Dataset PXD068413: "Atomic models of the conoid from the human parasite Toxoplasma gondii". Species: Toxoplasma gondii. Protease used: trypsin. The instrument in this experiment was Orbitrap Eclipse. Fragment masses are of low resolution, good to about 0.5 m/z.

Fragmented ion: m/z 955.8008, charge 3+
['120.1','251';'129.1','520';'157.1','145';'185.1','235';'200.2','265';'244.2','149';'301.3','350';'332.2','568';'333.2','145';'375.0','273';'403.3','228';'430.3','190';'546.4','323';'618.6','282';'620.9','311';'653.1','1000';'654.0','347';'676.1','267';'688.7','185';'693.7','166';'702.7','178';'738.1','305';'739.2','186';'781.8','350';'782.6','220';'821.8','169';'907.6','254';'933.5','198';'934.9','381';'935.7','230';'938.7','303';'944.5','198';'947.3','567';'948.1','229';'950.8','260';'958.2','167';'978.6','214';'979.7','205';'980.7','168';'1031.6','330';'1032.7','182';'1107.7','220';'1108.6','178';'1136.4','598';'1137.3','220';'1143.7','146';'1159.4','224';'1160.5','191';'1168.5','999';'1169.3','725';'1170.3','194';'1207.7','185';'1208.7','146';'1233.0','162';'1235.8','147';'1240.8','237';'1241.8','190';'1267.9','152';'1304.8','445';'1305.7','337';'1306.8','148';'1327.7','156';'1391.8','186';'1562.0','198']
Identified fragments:
120.1 Imm-F
157.1 a_2 or y_1-H2O
185.1 b_2
332.2 b_3
375.0 y_8^2+
403.3 b_4
546.4 y_6
653.1 y_14^2+
702.7 b_13^2+
738.1 b_14^2+
781.8 b_15^2+
1168.5 y_24^2+
1207.7 y_13
1208.7 y_13 13C
1233.0 b_25^2+
1267.9 y_26^2+
1304.8 y_14
1305.7 y_14 13C
1391.8 y_15
1562.0 b_15
Candidate peptides: {"ALFAKPTLSYSSHASPPGM(ox)SASDGSGGLR": "probable"}
Modifications: oxidation on M19
Formula: C123H193N35O42S
Error: +1.5 ppm
Intensity explained: 37%
Protein match: 3-hydroxyacyl-CoA dehydrogenase, NAD binding domain-containing protein (TGME49_232090, A0A125YLX3)
Residues: 222-250
Taxon: Toxoplasma gondii
Observed mass: 2864.381 Da
Residues whose order the peaks leave open: A1-L2, P6-H13, P17-A21, S22-D23, G24-S25, G26-R29